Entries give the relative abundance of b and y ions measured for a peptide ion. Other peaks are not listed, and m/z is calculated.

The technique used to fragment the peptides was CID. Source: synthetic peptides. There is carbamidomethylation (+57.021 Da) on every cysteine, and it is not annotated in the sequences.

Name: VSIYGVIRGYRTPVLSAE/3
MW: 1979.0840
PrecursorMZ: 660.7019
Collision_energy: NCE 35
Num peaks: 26
219.0975 4 y2
306.1296 4 y3
419.2137 3 y4
444.7687 3 b8^2
463.2551 1 b4
554.8111 1 b10^2
615.3348 3 y6
619.3450 2 b6
624.8384 6 y11^2
632.8617 3 b11^2
681.3804 4 y12^2
683.3855 5 b12^2
716.3825 2 y7
730.9146 2 y13^2
731.9119 2 b13^2
732.4291 2 b7
759.4254 14 y14^2
781.4461 21 b14^2
837.9882 64 b15^2
840.9570 25 y15^2
872.4836 24 y8
881.5042 61 b16^2
888.5302 1 b8
897.4991 26 y16^2
917.0227 100 b17^2
941.0151 8 y17^2

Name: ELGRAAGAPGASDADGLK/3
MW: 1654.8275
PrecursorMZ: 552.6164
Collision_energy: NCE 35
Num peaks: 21
317.2183 1 y3
353.1743 2 y7^2
363.6983 4 b8^2
412.2247 3 b9^2
432.2453 4 y4
440.7354 2 b10^2
465.7300 100 y10^2
476.2540 7 b11^2
501.2485 2 y11^2
503.2824 2 y5
519.7700 3 b12^2
529.7593 2 y12^2
618.3093 5 y6
698.8262 1 b16^2
705.3414 12 y7
707.3577 4 y16^2
726.3893 16 b8
755.3682 1 b17^2
776.3785 3 y8
833.4000 4 y9
930.4527 9 y10

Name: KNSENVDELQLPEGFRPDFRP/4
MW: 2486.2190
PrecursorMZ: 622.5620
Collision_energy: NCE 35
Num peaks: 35
394.1827 3 b7^2
406.5403 49 y10^3
419.2401 7 y3
444.2349 21 y11^3
458.7040 6 b8^2
459.2198 4 b4
467.7483 1 y7^2
486.9211 13 y12^3
496.2591 6 y8^2
515.2460 16 b9^2
524.6158 19 y13^3
534.2671 1 y4
560.7803 4 y9^2
567.6300 3 y14^3
573.2627 7 b5
579.2753 28 b10^2
605.9724 13 y15^3
609.3067 100 y10^2
631.3198 6 y5
635.8173 35 b11^2
665.8488 99 y11^2
672.3311 9 b6
690.3360 1 b18^3
729.8781 60 y12^2
748.8650 3 b13^2
777.3757 3 b14^2
786.4201 16 y13^2
787.4210 10 y6
791.3925 3 b20^3
850.9414 9 y14^2
908.4548 6 y15^2
916.4007 19 b8
1029.4847 7 b9
1157.5433 4 b10
1270.6273 4 b11

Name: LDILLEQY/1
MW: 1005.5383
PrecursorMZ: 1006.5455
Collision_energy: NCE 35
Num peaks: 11
310.1397 2 y2
342.2024 10 b3
439.1823 4 y3
455.2864 23 b4
552.2664 11 y4
568.3705 27 b5
665.3505 11 y5
697.4131 58 b6
778.4345 7 y6
825.4716 100 b7
893.4615 2 y7

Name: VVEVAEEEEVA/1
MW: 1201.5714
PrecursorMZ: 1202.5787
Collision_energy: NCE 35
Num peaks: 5
627.3348 1 b6
756.3774 5 b7
885.4200 13 b8
1014.4626 56 b9
1113.5310 100 b10

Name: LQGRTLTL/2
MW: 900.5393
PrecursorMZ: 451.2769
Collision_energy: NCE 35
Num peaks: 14
132.1019 6 y1
233.1496 18 y2
242.1499 28 b2
299.1714 1 b3
302.1949 2 y5^2
330.7056 2 y6^2
385.7296 59 b7^2
394.7349 18 y7^2
556.3202 4 b5
603.3824 2 y5
660.4039 100 y6
669.4042 27 b6
770.4519 34 b7
788.4625 8 y7

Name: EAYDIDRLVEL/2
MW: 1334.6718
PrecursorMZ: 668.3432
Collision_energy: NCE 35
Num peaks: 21
261.1445 13 y2
360.2129 4 y3
429.2582 1 y7^2
473.2970 3 y4
479.1772 4 b4
488.7404 5 b8^2
538.2745 13 b9^2
568.3033 4 y9^2
592.2613 6 b5
602.7958 100 b10^2
603.8219 5 y10^2
629.3981 5 y5
707.2883 2 b6
744.4250 11 y6
857.5091 4 y7
863.3893 4 b7
972.5360 4 y8
976.4734 13 b8
1075.5419 77 b9
1135.5994 3 y9
1204.5845 5 b10

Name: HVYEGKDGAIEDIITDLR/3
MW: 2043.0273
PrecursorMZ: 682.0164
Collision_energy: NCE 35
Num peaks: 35
237.1346 14 b2
288.2030 54 y2
357.6821 1 b6^2
400.1979 2 b3
403.2299 3 y3
415.1956 3 b7^2
479.2249 1 b9^2
504.2776 11 y4
529.2405 6 b4
535.7669 9 b10^2
544.3033 2 y9^2
586.2620 4 b5
600.2882 9 b11^2
608.3326 1 y11^2
617.3617 19 y5
657.8017 11 b12^2
714.3569 22 b6
730.4457 12 y6
758.4043 9 y14^2
770.8857 13 b14^2
821.4096 3 b15^2
822.9256 5 y15^2
829.3839 3 b7
845.4727 14 y7
878.9230 83 b16^2
886.4053 1 b8
904.4573 100 y16^2
935.4651 2 b17^2
953.9915 18 y17^2
957.4424 4 b9
974.5153 15 y8
1070.5265 3 b10
1087.5994 6 y9
1215.6580 2 y11
1330.6849 2 y12

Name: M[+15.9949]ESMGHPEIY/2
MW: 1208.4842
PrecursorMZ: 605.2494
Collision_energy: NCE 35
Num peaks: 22
182.0812 5 y1
277.0853 8 b2
295.1652 4 y2
364.1173 4 b3
393.6491 1 b7^2
424.2078 5 y3
458.1704 17 b8^2
467.2104 1 y8^2
495.1578 2 b4
514.7124 100 b9^2
521.2606 15 y4
531.7317 1 y9^2
552.1793 3 b5
658.3195 1 y5
689.2382 15 b6
715.3409 8 y6
786.2909 4 b7
846.3815 8 y7
915.3335 12 b8
933.4135 17 y8
1028.4176 16 b9
1062.4561 1 y9

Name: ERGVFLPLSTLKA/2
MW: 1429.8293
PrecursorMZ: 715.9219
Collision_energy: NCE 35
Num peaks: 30
218.1499 7 y2
286.1510 2 b2
331.2340 3 y3
343.1725 3 b3
351.7003 2 b6^2
400.2267 15 b7^2
432.2816 2 y4
442.2408 4 b4
456.7687 17 b8^2
495.3051 1 y9^2
500.2847 3 b9^2
519.3137 5 y5
544.8394 1 y10^2
550.8086 4 b10^2
573.3501 5 y11^2
589.3093 14 b5
607.3506 5 b11^2
632.3978 3 y6
651.4006 41 y12^2
671.3981 21 b12^2
702.3933 82 b6
729.4505 29 y7
842.5346 4 y8
912.5302 33 b8
989.6030 6 y9
999.5622 19 b9
1088.6714 1 y10
1100.6099 30 b10
1145.6929 9 y11
1213.6940 100 b11

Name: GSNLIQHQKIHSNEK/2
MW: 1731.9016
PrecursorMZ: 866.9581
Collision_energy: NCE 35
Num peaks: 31
259.1037 2 b3
276.1554 2 y2
372.1878 23 b4
375.6983 2 b7^2
390.1983 14 y3
477.2303 53 y4
485.2718 7 b5
560.7965 5 y9^2
613.3304 9 b6
614.2892 74 y5
624.8258 2 y10^2
628.8466 7 b11^2
672.3625 12 b12^2
681.3679 9 y11^2
727.3734 35 y6
729.3840 23 b13^2
737.9099 19 y12^2
750.3893 44 b7
793.9053 100 b14^2
794.9313 26 y13^2
838.4474 19 y14^2
855.4683 30 y7
878.4479 33 b8
983.5269 23 y8
1006.5428 28 b9
1119.6270 33 b10
1120.5858 72 y9
1248.6444 30 y10
1256.6858 53 b11
1343.7179 9 b12
1361.7284 9 y11

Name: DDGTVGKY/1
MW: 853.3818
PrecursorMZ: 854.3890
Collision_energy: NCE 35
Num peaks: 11
288.0826 2 b3
310.1761 11 y2
367.1976 39 y3
389.1303 13 b4
466.2660 17 y4
488.1987 15 b5
545.2202 12 b6
567.3137 5 y5
624.3351 100 y6
673.3151 23 b7
739.3621 49 y7

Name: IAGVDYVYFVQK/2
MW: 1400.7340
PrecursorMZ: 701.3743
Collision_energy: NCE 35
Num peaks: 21
242.1499 8 b3
275.1714 5 y2
341.2183 12 b4
374.2398 10 y3
456.2453 13 b5
521.3082 39 y4
609.3137 5 y10^2
619.3086 16 b6
644.8323 9 y11^2
684.3715 65 y5
718.3770 15 b7
783.4399 37 y6
881.4404 16 b8
946.5033 41 y7
1028.5088 9 b9
1061.5303 100 y8
1127.5771 9 b10
1160.5986 5 y9
1217.6201 43 y10
1255.6357 7 b11
1288.6572 5 y11